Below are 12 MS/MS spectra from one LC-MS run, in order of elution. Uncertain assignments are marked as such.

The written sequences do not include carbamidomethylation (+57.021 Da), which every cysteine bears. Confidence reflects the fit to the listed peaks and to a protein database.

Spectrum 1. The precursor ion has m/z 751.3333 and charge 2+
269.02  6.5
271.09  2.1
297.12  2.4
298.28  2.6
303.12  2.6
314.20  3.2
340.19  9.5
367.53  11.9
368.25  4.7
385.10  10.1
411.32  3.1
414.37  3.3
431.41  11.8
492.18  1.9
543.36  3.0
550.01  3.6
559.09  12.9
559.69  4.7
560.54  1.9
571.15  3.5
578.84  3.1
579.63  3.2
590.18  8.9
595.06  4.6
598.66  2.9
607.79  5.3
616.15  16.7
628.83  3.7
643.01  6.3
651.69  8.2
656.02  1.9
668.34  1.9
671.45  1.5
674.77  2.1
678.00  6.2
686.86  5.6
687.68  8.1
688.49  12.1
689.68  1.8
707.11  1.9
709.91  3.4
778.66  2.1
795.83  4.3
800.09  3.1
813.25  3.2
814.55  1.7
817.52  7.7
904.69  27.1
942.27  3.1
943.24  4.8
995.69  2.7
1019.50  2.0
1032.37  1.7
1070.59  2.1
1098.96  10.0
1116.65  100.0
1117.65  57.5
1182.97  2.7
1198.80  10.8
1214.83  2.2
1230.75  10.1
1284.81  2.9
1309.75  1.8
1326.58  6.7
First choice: GAAANPDSEEQQQR at M+1
Estimated probability: 0.90
Modifications: none | Protein's organism: Bos taurus | Measured neutral mass: 1500.652 Da (M+1 peak)
Identified fragments:
b4: 271.09
b5-H2O: 367.53
b5-NH3: 368.25
b5: 385.10
y3-NH3: 414.37
y3: 431.41
y9²⁺: 559.09
y10²⁺: 616.15
y11²⁺: 651.69
y5: 688.49
y5 M+1: 689.68
y6: 817.52
y7: 904.69
y8: 1019.50
b11: 1070.59
y9: 1116.65
y9 M+1: 1117.65
b12: 1198.80
y10: 1230.75
y11-NH3: 1284.81
b13-NH3: 1309.75
b13: 1326.58

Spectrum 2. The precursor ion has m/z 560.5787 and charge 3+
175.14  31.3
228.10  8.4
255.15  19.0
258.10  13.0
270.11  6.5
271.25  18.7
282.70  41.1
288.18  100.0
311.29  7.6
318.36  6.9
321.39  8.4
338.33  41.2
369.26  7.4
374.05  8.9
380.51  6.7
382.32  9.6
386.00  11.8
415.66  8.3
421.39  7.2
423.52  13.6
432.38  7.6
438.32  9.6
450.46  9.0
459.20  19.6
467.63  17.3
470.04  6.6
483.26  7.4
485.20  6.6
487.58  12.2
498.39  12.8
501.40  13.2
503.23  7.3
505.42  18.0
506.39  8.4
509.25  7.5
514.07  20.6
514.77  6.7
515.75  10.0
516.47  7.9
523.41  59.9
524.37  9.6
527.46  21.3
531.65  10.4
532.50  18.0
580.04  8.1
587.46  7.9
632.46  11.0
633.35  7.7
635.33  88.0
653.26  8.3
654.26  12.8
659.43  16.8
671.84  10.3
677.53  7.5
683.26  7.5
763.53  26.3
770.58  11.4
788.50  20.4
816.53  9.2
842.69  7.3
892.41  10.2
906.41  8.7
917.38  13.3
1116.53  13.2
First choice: N(+0.98)GKDQDEEQAPEYR
Estimated probability: 0.90
Alternative assignments: NGKDQ(+0.98)DEEQAPEYR, probability 0.10
Too few site-determining ions to place the modification firmly.
Modifications: deamidation on N1 | Precursor mass error: +4.3 ppm | Protein's organism: Bos taurus | Measured neutral mass: 1678.714 Da
Identified fragments, assuming the first:
y1: 175.14
y4²⁺: 282.70
y5²⁺: 318.36
y2: 338.33
y6²⁺: 382.32
b7-H2O²⁺: 386.00
b8-H2O²⁺ or y3-NH3: 450.46
b8²⁺: 459.20
b9²⁺: 523.41
y5: 635.33
b6: 659.43
b12²⁺: 671.84
y6: 763.53
b7: 788.50
y7: 892.41
b8: 917.38
b10: 1116.53

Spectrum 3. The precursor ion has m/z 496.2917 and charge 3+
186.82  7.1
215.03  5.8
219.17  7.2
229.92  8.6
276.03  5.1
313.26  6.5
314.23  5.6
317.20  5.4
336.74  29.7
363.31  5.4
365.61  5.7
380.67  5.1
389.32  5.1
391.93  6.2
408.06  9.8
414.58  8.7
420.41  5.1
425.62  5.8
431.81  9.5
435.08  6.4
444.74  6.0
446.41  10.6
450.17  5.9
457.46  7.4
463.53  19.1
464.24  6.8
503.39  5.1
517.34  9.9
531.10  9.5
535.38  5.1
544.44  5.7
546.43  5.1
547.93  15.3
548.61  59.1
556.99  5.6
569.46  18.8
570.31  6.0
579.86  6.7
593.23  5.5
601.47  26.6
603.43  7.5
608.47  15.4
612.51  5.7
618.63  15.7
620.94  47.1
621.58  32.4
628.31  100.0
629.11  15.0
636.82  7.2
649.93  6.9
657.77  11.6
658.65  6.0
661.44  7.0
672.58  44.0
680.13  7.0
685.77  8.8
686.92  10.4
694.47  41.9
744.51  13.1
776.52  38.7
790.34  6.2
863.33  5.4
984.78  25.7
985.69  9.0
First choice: VFKQPSKPEIVSK
Estimated probability: 0.80
Alternative assignments: other, probability 0.20
Measured neutral mass: 1485.853 Da
Identified fragments:
a2: 219.17
y6²⁺: 336.74
y11³⁺: 414.58
y4: 446.41
y12³⁺: 463.53
b4: 503.39
y10-H2O²⁺: 547.93
y10²⁺: 556.99
b11-H2O²⁺: 618.63
y11²⁺: 620.94
y6: 672.58
y12²⁺: 694.47
y9: 984.78
y9 M+1: 985.69

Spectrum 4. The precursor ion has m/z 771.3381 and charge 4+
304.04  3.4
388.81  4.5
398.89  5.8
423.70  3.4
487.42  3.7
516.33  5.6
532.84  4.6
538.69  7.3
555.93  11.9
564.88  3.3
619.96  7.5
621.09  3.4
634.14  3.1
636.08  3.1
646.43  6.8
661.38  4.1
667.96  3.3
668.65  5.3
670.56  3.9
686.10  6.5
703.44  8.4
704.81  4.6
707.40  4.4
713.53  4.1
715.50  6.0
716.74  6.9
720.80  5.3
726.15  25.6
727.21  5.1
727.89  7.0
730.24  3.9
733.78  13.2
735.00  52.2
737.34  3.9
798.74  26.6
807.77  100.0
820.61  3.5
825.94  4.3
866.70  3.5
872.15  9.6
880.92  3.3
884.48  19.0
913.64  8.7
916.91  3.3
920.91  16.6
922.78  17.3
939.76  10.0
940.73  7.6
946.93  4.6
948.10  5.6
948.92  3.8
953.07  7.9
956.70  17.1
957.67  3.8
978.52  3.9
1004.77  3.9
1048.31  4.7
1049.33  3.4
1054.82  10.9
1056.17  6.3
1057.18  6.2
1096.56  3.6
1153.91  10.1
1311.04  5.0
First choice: AGDSHASEEPEQTEPEQ(+0.98)REPTPYPDER
Estimated probability: 0.45
Alternative assignments: AGDSHASEEPEQTEPEQR(+0.98)EPTPYPDER, probability 0.20; AGDSHASEEPEQTEPEQREPTPYPDER at M+1, probability 0.10; AGDSHASEEPEQ(+0.98)TEPEQREPTPYPDER, probability 0.10; other, probability 0.15
Protein's organism: Bos taurus | Measured neutral mass: 3081.323 Da
Identified fragments, assuming the first:
y2: 304.04
y4: 516.33
b11²⁺: 555.93
b14-H2O²⁺ or b14-NH3²⁺: 726.15
y18³⁺: 733.78
b14²⁺: 735.00
b8-H2O: 737.34
y13-H2O²⁺: 798.74
y13²⁺: 807.77
y14²⁺: 872.15
b9: 884.48
y15²⁺: 922.78
b19²⁺: 1054.82
b21²⁺: 1153.91

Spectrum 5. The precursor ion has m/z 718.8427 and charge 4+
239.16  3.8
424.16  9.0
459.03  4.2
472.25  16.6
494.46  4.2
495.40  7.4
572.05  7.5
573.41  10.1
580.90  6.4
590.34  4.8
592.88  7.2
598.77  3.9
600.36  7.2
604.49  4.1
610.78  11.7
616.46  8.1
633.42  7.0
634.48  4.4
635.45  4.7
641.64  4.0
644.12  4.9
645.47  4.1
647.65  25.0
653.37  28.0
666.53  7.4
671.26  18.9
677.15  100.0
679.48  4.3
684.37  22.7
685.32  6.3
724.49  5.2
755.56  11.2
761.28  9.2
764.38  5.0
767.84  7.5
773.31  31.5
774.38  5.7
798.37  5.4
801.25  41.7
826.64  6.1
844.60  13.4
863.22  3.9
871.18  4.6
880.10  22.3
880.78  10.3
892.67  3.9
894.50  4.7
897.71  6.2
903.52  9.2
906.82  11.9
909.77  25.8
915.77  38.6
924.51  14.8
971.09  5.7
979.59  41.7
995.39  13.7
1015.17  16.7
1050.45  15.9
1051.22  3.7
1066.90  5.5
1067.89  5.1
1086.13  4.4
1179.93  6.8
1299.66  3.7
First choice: KAEGAGTEEEGTPKEN(+0.98)EAQAAAETPEVK
Estimated probability: 0.40
Alternative assignments: other, probability 0.60
Measured neutral mass: 2871.342 Da
Identified fragments:
y4: 472.25
y5: 573.41
b18³⁺: 610.78
b19³⁺: 653.37
b20³⁺: 677.15
y6-H2O or b14-H2O²⁺: 684.37
y7-H2O: 755.56
y7: 773.31
y7 M+1: 774.38
b24³⁺: 801.25
y8: 844.60
b17²⁺: 880.10
b27³⁺ or y27-H2O³⁺: 909.77
b19²⁺: 979.59
b20²⁺: 1015.17
b21²⁺: 1050.45
b22²⁺: 1086.13

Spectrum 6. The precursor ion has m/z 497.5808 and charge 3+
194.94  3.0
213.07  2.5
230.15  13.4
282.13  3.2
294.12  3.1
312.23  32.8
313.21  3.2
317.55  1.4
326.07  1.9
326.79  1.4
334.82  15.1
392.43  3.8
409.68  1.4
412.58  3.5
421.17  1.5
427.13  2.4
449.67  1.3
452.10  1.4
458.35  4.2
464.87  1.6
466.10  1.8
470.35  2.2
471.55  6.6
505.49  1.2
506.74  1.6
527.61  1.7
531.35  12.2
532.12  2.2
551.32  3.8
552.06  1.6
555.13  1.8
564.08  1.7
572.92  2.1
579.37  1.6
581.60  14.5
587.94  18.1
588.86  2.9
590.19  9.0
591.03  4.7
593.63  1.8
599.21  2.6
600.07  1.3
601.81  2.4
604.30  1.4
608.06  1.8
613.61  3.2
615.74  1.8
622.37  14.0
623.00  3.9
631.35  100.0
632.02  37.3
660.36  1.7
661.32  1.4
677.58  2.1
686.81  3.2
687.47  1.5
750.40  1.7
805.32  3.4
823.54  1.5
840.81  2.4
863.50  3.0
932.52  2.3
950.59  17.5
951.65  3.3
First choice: TQSIYDDLKN(+0.98)HR
Estimated probability: 0.99
Modifications: deamidation on N10 | Precursor mass error: +3.0 ppm | Protein's organism: Bos taurus | Measured neutral mass: 1489.721 Da
Identified fragments:
b2-NH3: 213.07
b2: 230.15
y2: 312.23
y5²⁺: 334.82
y3: 427.13
y8²⁺: 531.35
b10-H2O²⁺: 581.60
y9²⁺: 587.94
b10²⁺: 590.19
y10-H2O²⁺: 622.37
y10²⁺: 631.35
b7-H2O: 805.32

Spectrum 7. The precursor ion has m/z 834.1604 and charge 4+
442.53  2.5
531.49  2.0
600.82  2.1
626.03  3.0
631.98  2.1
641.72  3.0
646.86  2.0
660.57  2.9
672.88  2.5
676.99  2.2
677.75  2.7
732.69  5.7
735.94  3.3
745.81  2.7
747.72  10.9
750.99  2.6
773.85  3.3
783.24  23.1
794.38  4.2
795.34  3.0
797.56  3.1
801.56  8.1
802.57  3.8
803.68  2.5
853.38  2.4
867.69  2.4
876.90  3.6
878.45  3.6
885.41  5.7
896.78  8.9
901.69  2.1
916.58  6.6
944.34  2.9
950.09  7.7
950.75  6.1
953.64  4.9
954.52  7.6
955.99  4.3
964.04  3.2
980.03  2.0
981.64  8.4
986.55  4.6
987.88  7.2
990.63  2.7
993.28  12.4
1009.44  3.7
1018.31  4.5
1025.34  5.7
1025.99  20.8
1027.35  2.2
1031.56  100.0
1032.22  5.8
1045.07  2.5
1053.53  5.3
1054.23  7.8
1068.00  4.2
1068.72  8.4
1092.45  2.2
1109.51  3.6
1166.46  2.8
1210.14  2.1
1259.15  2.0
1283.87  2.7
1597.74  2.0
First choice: LQDETNQRLEAENNLAAYRQEADEATLAR at M+1
Estimated probability: 0.35
Alternative assignments: LQDETN(+0.98)QRLEAENNLAAYRQEADEATLAR, probability 0.10; LQDETNQRLEAENNLAAYRQ(+0.98)EADEATLAR, probability 0.10; LQ(+0.98)DETNQRLEAENNLAAYRQEADEATLAR, probability 0.10; other, probability 0.35
Measured neutral mass: 3332.612 Da (M+1 peak)
Identified fragments, assuming the first:
y5: 531.49
y13²⁺: 747.72
y14²⁺: 783.24
a7: 801.56
y16²⁺: 896.78
y17²⁺: 953.64
b17²⁺: 955.99
y26³⁺: 993.28
y27³⁺: 1031.56

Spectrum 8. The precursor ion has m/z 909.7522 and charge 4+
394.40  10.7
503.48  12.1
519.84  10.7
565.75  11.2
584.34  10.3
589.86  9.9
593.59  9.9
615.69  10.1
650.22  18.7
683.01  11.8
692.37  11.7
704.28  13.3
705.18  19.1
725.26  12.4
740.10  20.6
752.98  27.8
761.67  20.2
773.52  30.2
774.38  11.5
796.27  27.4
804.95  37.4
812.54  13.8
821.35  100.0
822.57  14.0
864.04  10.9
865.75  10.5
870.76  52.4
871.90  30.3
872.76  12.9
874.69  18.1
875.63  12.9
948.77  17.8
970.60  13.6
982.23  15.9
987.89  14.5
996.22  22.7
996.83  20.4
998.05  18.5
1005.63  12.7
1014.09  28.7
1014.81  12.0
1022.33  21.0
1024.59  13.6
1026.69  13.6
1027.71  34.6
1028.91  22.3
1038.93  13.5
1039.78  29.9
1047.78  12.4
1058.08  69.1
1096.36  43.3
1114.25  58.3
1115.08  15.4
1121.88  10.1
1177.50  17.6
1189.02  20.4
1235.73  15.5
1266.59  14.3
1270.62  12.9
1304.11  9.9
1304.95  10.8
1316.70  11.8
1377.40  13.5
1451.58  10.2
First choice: IKQDSNLIGPEGGVLSSTVVPQVQAVFPEGALTKR at M+1
Estimated probability: 0.65
Alternative assignments: IKQDSNLIGPEGGVLSSTVVPQ(+0.98)VQAVFPEGALTKR, probability 0.15; other, probability 0.20
Measured neutral mass: 3634.980 Da (M+1 peak)
Identified fragments, assuming the first:
b15²⁺: 761.67
b16²⁺: 804.95
y15²⁺: 821.35
y16²⁺: 870.76
b19²⁺: 948.77
y18²⁺: 970.60
y19²⁺: 1014.09
y20²⁺: 1058.08
y21²⁺: 1114.25
y12: 1316.70

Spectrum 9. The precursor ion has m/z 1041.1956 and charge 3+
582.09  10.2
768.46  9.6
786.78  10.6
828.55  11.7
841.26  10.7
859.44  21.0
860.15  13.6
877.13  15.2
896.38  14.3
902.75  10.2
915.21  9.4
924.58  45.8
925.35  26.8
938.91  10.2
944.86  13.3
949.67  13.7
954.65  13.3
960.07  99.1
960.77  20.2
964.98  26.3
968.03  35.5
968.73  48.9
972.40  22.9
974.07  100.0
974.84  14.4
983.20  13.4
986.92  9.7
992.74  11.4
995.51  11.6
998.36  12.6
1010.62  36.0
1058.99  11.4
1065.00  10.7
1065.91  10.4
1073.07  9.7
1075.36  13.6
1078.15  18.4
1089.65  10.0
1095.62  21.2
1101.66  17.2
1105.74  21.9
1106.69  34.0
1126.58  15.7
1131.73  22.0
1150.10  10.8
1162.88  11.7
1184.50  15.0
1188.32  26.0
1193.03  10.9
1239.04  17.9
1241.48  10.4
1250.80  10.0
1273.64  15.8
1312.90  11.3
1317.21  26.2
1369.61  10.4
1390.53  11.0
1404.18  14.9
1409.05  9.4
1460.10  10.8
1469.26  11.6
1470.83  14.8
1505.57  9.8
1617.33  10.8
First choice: ALESSEELLETANQTLLATDSKDFPQAAK at M+1
Estimated probability: 0.90
Modifications: none | Protein's organism: Bos taurus | Measured neutral mass: 3120.565 Da (M+1 peak)
Identified fragments:
b8: 859.44
y17²⁺: 924.58
y18²⁺: 960.07
b9: 972.40
y19²⁺: 1010.62
y20²⁺: 1075.36
b10: 1101.66
y10: 1106.69
y21²⁺: 1131.73
b11-H2O: 1184.50
y22²⁺: 1188.32
b12: 1273.64
y24²⁺: 1317.21
b13-H2O: 1369.61
y26²⁺: 1404.18

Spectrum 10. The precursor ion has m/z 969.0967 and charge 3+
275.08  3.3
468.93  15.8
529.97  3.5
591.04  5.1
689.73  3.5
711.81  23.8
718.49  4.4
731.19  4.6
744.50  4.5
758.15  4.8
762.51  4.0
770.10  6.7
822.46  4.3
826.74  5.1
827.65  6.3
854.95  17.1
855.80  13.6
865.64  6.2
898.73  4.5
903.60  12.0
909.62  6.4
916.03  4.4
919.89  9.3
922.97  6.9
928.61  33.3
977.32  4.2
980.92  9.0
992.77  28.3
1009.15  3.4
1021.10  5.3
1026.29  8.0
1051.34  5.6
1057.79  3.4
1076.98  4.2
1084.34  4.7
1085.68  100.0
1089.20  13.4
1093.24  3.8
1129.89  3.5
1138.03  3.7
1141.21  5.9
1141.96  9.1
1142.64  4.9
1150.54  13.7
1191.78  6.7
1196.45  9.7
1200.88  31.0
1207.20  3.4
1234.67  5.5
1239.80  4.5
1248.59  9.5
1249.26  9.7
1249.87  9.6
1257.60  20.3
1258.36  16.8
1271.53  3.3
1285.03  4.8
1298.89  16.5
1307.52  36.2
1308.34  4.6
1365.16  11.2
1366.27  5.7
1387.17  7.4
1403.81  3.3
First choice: MCVNTEWGAFGDDGALEDIRTEFDR at M+1
Estimated probability: 0.98
Modifications: only the fixed ones | Measured neutral mass: 2904.268 Da (M+1 peak)
Identified fragments:
y7²⁺ or y12-H2O³⁺: 468.93
y12²⁺: 711.81
y15²⁺: 854.95
y16²⁺: 928.61
y18²⁺: 992.77
y8: 1051.34
y19²⁺: 1085.68
b10: 1196.45
y21²⁺: 1200.88
b22²⁺: 1234.67
y22-H2O²⁺: 1248.59
y22²⁺: 1257.60
y23²⁺: 1307.52
y24²⁺: 1387.17

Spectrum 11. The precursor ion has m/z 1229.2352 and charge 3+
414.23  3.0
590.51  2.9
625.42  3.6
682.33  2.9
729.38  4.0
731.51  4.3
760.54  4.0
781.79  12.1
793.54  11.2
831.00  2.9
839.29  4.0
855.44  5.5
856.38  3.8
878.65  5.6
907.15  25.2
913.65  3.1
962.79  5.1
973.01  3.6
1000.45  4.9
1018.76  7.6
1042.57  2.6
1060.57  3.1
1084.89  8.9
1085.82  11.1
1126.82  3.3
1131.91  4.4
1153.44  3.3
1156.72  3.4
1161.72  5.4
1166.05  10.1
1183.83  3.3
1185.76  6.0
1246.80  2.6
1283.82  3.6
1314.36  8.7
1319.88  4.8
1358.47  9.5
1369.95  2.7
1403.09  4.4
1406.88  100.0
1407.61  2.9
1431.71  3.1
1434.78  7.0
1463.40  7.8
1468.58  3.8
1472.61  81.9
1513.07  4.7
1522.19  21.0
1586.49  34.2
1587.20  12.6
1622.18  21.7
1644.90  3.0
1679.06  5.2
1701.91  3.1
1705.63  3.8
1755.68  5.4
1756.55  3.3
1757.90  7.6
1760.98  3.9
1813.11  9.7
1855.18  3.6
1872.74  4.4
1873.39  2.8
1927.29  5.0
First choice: IGGTNAEVMPAQWEFQ(+0.98)IGPCEGIDMGDHLWVAR
Estimated probability: 0.45
Alternative assignments: IGGTNAEVMPAQ(+0.98)WEFQIGPCEGIDMGDHLWVAR, probability 0.40; other, probability 0.15
Too few site-determining ions to place the modification firmly.
Protein's organism: Bos taurus | Measured neutral mass: 3684.684 Da
Identified fragments, assuming the first:
y6: 781.79
y16²⁺: 907.15
y9: 1084.89
b20-H2O²⁺: 1085.82
y20²⁺: 1166.05
y22-H2O²⁺: 1314.36
b25-H2O²⁺: 1358.47
y12: 1369.95
y24²⁺: 1406.88
y25²⁺: 1472.61
y27²⁺: 1586.49
y28²⁺: 1622.18
b16: 1760.98
y16: 1813.11

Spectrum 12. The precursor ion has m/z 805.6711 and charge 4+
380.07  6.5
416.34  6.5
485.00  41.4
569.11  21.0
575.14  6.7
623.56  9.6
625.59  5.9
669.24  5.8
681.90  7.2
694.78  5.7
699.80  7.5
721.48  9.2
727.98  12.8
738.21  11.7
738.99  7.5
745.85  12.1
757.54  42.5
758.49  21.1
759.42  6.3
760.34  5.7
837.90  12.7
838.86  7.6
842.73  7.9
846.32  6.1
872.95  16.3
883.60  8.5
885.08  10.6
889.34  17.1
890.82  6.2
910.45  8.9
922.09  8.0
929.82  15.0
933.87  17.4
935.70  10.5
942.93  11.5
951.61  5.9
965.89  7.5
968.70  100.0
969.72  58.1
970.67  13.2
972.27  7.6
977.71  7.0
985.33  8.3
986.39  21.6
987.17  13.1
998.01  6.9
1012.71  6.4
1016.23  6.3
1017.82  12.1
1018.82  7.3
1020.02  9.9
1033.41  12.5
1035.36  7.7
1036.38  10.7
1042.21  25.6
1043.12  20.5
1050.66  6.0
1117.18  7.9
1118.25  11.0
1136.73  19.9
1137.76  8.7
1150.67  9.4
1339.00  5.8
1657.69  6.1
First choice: APSAEVEMTAYVILAHVTAQ(+0.98)PAPNPEDLKR
Estimated probability: 0.50
Alternative assignments: APSAEVEMTAYVILAHVTAQPAPN(+0.98)PEDLKR, probability 0.30; APSAEVEMTAYVILAHVTAQPAPNPEDLKR at M+1, probability 0.05
Protein's organism: Bos taurus | Measured neutral mass: 3218.655 Da
Identified fragments, assuming the first:
y3: 416.34
y8²⁺: 485.00
y10²⁺: 569.11
y12²⁺: 669.24
y6: 757.54
y6 M+1: 758.49
y15²⁺: 837.90
b16²⁺: 842.73
y23³⁺: 846.32
y16²⁺: 872.95
y24³⁺: 889.34
y17²⁺: 929.82
b18-H2O²⁺: 933.87
b18²⁺: 942.93
y8-NH3: 951.61
y8: 968.70
y8 M+1: 969.72
y18²⁺: 986.39
y20²⁺: 1117.18
y10: 1136.73
y10 M+1: 1137.76
b11: 1150.67

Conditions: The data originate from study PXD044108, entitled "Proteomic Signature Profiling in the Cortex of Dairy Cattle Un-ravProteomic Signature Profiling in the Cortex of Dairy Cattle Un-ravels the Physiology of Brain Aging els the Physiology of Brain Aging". Biological source: Bos taurus. The sample: material: brain cortex; health: healthy; treatment: aged (16-24 years). The enzyme used for digestion was trypsin. Instrument: LTQ Orbitrap; fragmentation: CID. The fragment scans are low resolution (about ±0.5 m/z).